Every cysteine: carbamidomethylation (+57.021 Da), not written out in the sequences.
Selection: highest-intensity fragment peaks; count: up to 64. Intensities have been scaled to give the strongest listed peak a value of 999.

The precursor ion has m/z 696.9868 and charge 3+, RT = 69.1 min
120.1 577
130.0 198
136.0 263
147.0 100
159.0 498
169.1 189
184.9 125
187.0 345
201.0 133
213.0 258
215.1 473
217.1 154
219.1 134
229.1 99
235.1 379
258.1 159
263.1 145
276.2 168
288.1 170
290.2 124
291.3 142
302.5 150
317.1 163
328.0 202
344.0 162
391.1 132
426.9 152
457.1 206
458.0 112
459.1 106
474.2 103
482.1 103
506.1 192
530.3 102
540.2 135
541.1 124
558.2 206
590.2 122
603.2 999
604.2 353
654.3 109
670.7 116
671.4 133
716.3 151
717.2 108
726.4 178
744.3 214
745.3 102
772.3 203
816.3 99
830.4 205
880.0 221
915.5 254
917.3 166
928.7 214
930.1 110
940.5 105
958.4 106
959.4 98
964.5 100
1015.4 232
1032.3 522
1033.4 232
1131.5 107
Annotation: y1 147.0, y2 276.2, y3 391.1, y4 506.1, y5 603.2, y6 716.3, y7 830.4, y8 917.3, y9 1032.3, y10 1131.5, b2 215.1, b5 558.2, b7 772.3, b8 958.4, y1-17 130.0, y2-18 258.1, b5-18 540.2, a2 187.0, b13(2+) or a7 744.3, W immonium 159.0, y5+i 604.2, y9+i 1033.4
Call: VDPDMLTWVDSNLPDDEK
Reliability: high
Modified residues: none
Intensity explained: 46%
Cleavages seen: 13 of 17
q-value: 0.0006
Organism: Saccharomyces cerevisiae
Observed mass: 2087.939 Da
Residues whose order the peaks leave open: V1-D2, P3-M5, L6-T7

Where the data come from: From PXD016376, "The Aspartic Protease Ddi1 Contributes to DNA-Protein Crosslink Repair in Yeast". Sample organism: Saccharomyces cerevisiae. Sample details: material: chromatin fraction. Protease: trypsin. Fragmentation by HCD; spectra measured on Orbitrap Fusion. Low-resolution MS/MS; allow 0.5 m/z on fragment masses.